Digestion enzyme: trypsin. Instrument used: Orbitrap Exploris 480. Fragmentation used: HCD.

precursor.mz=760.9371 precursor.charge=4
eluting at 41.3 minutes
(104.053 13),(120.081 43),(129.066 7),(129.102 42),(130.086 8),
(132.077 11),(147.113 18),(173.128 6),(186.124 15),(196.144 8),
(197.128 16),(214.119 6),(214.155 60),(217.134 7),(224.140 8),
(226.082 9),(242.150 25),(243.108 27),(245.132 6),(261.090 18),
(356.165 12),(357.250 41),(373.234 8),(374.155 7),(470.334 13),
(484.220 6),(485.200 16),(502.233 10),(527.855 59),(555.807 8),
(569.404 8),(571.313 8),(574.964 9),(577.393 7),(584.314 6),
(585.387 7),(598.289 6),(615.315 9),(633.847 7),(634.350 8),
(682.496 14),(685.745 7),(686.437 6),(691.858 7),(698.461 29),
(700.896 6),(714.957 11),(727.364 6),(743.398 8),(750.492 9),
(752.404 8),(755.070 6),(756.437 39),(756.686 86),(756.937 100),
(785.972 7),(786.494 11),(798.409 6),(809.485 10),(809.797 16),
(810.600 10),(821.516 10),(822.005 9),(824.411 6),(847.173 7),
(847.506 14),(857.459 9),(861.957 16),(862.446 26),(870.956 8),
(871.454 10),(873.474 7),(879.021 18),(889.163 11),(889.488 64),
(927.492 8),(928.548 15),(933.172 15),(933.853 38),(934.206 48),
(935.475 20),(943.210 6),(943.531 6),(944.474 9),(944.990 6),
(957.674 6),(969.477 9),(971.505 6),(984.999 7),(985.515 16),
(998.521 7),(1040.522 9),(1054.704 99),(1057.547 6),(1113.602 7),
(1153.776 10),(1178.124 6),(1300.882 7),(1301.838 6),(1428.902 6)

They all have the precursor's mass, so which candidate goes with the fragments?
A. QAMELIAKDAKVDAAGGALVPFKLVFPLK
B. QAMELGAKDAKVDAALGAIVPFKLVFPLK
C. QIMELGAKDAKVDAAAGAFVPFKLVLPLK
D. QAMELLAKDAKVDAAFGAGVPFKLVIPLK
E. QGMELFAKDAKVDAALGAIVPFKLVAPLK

QIMELGAKDAKVDAAAGAFVPFKLVLPLK (C).

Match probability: 0.99
Fragment ions: {"Imm-M": 104.053, "Imm-F": 120.081, "internal GA": 129.066, "y1-H2O": 129.102, "y1-NH3": 130.086, "y1": 147.113, "internal VP": 197.128, "internal AAA": 214.119, "a2": 214.155, "b2-H2O": 224.140, "b2": 242.150, "internal IM": 245.132, "internal ME": 261.090, "b3-NH3": 356.165, "y3": 357.250, "y4": 470.334, "b4-H2O": 484.220, "b4-NH3": 485.200, "b4": 502.233, "y9++": 527.855, "y5": 569.404, "y10++": 577.393, "b11-H2O++": 584.314, "b5-NH3": 598.289, "b5": 615.315, "b12-H2O++": 633.847, "b12-NH3++": 634.350, "y6": 682.496, "y20+++": 685.745, "y12++": 686.437, "b13-NH3++": 691.858, "internal PFKLVL": 698.461, "y13++": 714.957, "b14-NH3++": 727.364, "prec-H2O++++": 756.437, "prec-NH3++++": 756.686, "prec-NH3++++ 13C": 756.937, "b16-NH3++": 798.409, "y24+++": 809.485, "y16++": 821.516, "y25+++": 847.173, "y25+++ 13C": 847.506, "b18-H2O++": 861.957, "b18-NH3++": 862.446, "b18++": 870.956, "b8": 871.454, "y17++": 879.021, "y18++": 928.548, "y27+++": 933.853, "b19-H2O++": 935.475, "b19++": 944.474, "b9-NH3": 969.477, "b20-H2O++": 984.999, "b20-NH3++": 985.515, "b10-NH3": 1040.522, "y9": 1054.704, "b10": 1057.547, "y10": 1153.776, "y13": 1428.902}